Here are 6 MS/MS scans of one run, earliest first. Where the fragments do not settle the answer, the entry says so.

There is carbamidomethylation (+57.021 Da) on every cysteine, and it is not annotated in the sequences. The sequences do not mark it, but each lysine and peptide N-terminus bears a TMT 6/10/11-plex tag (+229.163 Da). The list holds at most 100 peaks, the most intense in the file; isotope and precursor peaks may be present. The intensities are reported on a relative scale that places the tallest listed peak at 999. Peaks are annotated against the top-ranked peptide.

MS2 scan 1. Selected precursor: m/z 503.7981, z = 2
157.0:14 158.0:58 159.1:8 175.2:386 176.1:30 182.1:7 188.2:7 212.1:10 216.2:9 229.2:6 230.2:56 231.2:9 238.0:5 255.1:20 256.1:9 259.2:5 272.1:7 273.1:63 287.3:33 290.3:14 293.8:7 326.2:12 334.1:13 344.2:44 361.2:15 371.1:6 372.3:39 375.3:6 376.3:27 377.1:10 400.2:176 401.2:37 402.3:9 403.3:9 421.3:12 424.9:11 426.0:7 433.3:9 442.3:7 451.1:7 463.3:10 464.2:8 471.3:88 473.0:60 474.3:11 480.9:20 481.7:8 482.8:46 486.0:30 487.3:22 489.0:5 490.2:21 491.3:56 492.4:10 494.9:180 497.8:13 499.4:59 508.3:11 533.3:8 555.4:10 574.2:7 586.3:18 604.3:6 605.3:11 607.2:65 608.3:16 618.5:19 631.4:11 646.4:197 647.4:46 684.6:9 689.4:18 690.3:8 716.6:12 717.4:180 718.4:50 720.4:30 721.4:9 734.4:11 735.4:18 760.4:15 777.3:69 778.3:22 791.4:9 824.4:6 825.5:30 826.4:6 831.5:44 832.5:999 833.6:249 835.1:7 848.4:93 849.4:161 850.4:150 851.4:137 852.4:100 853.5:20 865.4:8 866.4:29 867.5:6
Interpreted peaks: 175.2 [y1] | 607.2 [y5] | 720.4 [y6] | 287.3 [b1] | 400.2 [b2] | 499.4 [b3] | 646.4 [b4] | 717.4 [b5] | 832.5 [b6] | 158.0 [y1-NH3] | 273.1 [y2-NH3] | 490.2 [y4-H2O] | 491.3 [y4-NH3] | 372.3 [a2] | 471.3 [a3] | 494.9 [prec-H2O 2+] | 401.2 [b2 isotope] | 492.4 [y4-NH3 isotope] | 608.3 [y5 isotope] | 647.4 [b4 isotope] | 718.4 [b5 isotope] | 721.4 [y6 isotope] | 833.6 [b6 isotope]
Possible peptides:
- GLVFADR, almost certain
PTMs: only the fixed ones; Measured neutral mass: 1005.582 Da

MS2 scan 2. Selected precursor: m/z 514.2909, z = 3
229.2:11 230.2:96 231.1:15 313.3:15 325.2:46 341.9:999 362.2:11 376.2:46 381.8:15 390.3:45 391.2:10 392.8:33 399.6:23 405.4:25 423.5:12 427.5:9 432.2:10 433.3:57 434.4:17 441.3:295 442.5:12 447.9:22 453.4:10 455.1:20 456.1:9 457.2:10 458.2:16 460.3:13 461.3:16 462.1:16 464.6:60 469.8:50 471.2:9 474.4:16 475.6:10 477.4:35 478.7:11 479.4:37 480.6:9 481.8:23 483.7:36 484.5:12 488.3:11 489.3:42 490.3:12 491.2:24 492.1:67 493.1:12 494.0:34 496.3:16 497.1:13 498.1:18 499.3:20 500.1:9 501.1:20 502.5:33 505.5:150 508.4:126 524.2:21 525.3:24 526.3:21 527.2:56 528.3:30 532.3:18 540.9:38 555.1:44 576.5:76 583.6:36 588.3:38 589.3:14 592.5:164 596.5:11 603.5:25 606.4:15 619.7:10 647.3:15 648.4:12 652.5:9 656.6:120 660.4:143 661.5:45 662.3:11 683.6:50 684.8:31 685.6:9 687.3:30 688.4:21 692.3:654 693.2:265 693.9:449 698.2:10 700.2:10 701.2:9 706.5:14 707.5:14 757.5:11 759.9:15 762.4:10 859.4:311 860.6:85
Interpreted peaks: 376.2 [y1] | 433.3 [y2] | 603.5 [y4] | 660.4 [y5] | 477.4 [y8 2+] | 576.5 [y10 2+] | 489.3 [b2] | 588.3 [b3] | 687.3 [b4] | 441.3 [b6 2+] | 505.5 [b8 2+] | 508.4 [prec-H2O 3+] | 434.4 [y2 isotope] | 490.3 [b2 isotope] | 589.3 [b3 isotope] | 661.5 [y5 isotope]
Possible peptides:
- CVVVGDGAVGK plus a sodium ion in place of a proton (+21.982 Da), site not determined, about even
Measured neutral mass: 1539.851 Da

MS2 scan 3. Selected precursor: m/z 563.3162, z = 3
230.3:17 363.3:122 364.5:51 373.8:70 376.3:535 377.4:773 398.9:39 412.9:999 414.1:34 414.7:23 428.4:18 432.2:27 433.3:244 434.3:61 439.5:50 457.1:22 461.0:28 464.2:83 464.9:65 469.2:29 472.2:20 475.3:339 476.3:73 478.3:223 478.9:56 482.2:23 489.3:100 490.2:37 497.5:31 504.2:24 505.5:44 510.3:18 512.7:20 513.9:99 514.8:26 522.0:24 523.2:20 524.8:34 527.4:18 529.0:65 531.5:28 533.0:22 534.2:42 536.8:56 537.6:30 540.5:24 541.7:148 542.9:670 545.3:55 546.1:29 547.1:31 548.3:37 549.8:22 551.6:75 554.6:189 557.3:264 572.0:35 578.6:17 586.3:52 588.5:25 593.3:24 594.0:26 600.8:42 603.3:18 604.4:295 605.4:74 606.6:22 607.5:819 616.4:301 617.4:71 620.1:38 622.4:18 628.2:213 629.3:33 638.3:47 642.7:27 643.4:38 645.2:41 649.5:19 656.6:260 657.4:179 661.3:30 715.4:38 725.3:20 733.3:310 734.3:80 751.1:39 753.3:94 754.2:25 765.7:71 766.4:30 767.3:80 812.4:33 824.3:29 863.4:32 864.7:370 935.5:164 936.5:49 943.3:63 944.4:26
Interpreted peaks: 376.3 [y1] | 475.3 [y2] | 604.4 [y3] | 733.3 [y4] | 864.7 [y5] | 935.5 [y6] | 545.3 [b3] | 616.4 [b4] | 753.3 [b5] | 377.4 [b5 2+] | 412.9 [b6 2+] | 478.3 [b7 2+] | 542.9 [b8 2+] | 607.5 [b9 2+] | 656.6 [b10 2+] | 586.3 [y3-H2O] | 715.4 [y4-H2O] | 557.3 [prec-H2O 3+] | 476.3 [y2 isotope] | 605.4 [y3 isotope] | 617.4 [b4 isotope] | 734.3 [y4 isotope] | 754.2 [b5 isotope] | 936.5 [y6 isotope]
Possible peptides:
- ALMAHAMEEVK, almost certain
PTMs: only the fixed ones; Measured neutral mass: 1686.927 Da

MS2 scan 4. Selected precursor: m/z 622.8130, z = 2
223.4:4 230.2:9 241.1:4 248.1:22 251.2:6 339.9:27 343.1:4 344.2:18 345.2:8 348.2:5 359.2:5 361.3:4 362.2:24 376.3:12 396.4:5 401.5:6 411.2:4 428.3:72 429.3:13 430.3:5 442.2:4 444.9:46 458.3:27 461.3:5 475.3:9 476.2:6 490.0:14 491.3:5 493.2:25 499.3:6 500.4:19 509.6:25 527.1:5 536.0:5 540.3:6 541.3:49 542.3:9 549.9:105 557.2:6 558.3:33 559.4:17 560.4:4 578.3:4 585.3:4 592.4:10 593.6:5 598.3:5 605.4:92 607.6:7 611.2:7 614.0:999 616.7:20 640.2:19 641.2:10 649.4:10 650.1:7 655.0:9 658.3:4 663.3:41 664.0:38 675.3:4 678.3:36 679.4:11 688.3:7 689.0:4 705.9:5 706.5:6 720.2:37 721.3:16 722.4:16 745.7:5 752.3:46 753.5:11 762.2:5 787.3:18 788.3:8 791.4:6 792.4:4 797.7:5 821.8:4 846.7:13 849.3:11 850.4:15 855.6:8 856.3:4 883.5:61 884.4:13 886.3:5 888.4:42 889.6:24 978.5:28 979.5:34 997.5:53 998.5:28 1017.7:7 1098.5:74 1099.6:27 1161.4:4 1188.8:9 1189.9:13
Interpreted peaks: 248.1 [y2] | 362.2 [y3] | 493.2 [y4] | 458.3 [b2] | 605.4 [b3] | 752.3 [b4] | 883.5 [b5] | 997.5 [b6] | 1098.5 [b7] | 549.9 [b7 2+] | 979.5 [b6-H2O] | 614.0 [prec-H2O 2+] | 884.4 [b5 isotope] | 998.5 [b6 isotope] | 1099.6 [b7 isotope]
Possible peptides:
- EVFFMNTQ, almost certain
PTMs: only the fixed ones; Measured neutral mass: 1243.611 Da

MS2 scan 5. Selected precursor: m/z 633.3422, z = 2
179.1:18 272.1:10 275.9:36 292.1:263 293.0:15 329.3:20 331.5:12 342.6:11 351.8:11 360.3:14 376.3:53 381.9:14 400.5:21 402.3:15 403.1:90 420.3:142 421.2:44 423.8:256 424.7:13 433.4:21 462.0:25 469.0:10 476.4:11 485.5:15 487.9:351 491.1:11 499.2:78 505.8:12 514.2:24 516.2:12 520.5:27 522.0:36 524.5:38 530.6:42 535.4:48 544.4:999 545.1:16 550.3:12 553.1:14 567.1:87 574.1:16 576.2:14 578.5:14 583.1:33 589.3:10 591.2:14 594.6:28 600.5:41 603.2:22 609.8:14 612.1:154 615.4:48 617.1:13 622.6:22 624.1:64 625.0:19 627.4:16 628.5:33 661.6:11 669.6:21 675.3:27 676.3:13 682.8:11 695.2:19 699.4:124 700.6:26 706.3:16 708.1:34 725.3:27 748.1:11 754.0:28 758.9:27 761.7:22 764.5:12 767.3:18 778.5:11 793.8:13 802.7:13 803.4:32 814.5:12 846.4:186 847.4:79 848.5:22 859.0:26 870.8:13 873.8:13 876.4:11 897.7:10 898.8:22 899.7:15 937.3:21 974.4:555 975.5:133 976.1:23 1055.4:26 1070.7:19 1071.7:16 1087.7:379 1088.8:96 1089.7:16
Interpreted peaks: 292.1 [y2] | 420.3 [y3] | 567.1 [y4] | 937.3 [y8] | 499.2 [b3] | 628.5 [b4] | 699.4 [b5] | 846.4 [b6] | 974.4 [b7] | 1087.7 [b8] | 403.1 [y3-NH3] | 421.2 [y3 isotope] | 700.6 [b5 isotope] | 847.4 [b6 isotope] | 975.5 [b7 isotope] | 1088.8 [b8 isotope]
Possible peptides:
- VAVEAFQIC, almost certain
PTMs: only the fixed ones; Measured neutral mass: 1264.670 Da

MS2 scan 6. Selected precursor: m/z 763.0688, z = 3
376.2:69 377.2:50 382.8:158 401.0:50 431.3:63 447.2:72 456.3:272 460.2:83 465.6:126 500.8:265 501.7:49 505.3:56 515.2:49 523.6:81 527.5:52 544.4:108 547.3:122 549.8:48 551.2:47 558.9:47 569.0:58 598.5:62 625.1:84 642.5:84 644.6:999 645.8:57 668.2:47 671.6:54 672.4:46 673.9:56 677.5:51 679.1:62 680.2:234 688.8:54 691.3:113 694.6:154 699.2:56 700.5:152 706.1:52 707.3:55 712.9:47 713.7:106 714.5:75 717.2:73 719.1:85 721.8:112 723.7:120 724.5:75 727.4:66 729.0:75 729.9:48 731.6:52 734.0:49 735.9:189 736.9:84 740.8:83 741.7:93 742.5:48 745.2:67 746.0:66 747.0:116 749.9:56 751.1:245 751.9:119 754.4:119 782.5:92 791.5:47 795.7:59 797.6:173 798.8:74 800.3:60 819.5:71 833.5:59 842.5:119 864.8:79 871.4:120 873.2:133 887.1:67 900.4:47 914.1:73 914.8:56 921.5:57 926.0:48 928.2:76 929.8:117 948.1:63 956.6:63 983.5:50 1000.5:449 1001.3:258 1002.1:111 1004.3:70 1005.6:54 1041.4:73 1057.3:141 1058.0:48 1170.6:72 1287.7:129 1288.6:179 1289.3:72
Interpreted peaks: 460.2 [y4] | 547.3 [y5] | 694.6 [y6] | 1287.7 [y11] | 644.6 [y11 2+] | 680.2 [y12 2+] | 456.3 [b2] | 527.5 [b3] | 598.5 [b4] | 642.5 [b11 2+] | 797.6 [b13 2+] | 871.4 [b14 2+] | 1057.3 [b18 2+] | 782.5 [b6-H2O] | 1000.5 [b17 2+ or b8]
Possible peptides:
- LLAATTEAPGEYFFSDGIR, almost certain
PTMs: only the fixed ones; Measured neutral mass: 2286.185 Da

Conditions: Sampled organism(s): Homo sapiens. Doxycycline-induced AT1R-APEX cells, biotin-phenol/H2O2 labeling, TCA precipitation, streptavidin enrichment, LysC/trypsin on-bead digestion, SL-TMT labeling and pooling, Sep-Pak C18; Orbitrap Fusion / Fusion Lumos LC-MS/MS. Sample conditions: material: cells (streptavidin-enriched proximity-labeled proteins); genotype: doxycycline-inducible AT1R-APEX overexpression; extract: biotin-streptavidin enrichment; method: TMT multiplexed labeling, Orbitrap. Digest: trypsin. Tandem mass spectra were obtained by CID. Fragments were measured at unit resolution, so match them within 0.5 m/z.